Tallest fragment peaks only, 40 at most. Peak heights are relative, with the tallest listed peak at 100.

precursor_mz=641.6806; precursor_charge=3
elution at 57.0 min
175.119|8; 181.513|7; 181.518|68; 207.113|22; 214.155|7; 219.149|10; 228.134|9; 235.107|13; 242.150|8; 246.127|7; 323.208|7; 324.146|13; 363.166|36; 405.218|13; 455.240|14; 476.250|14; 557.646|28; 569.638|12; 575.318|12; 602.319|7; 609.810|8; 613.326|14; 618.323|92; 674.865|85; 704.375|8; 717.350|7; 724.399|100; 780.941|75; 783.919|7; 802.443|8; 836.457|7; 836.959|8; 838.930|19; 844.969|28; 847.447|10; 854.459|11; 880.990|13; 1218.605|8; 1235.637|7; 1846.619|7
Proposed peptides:
#1 YAQLVIPTLDSVRYER	strong, 90%
Calculated monoisotopic mass: 1922.0262 Da; Mass error: -3.2 ppm; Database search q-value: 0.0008; Precursor neutral mass: 1922.020 Da; Residues the ladder does not order: Y1-A2, P7-D10, S11-E15
Ion assignments: 175.119 is y1; 405.218 is y6(2+); 1235.637 is y10; 618.323 is y10(2+); 674.865 is y11(2+); 724.399 is y12(2+); 780.941 is y13(2+); 844.969 is y14(2+); 235.107 is b2; 363.166 is b3; 476.250 is b4; 575.318 is b5; 1218.605 is y10-17; 609.810 is y10-17(2+); 836.457 is y14-17(2+); 207.113 is a2; 214.155 is internal-QL-28; 242.150 is internal-QL; 836.959 is y14-17(2+)+i

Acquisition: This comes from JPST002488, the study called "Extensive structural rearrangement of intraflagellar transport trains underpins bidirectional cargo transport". In terms of species, the sample is from Chlamydomonas reinhardtii. Deciliated cilia cross-linked in situ with 1 mM DSSO, acetone precipitated, reduced, alkylated, digested with trypsin/LysC, C18 desalted, fractionated by Superdex 30 size exclusion chromatography; Orbitrap Eclipse LC-MS with FAIMS at several compensation voltages. The sample: strain: CC-4422 (dhc1b-3, mt+); genotype: dhc1b-3 temperature-sensitive dynein-2 heavy chain mutant; material: cilia; treatment: 34 °C for 10 hours, in situ DSSO cross-linking; medium: Tris-acetate-phosphate (TAP); extract: DSSO cross-linked peptides, size exclusion chromatography fraction; fraction: SEC C4. Proteins were cut into peptides with trypsin. Data were collected on Orbitrap Eclipse.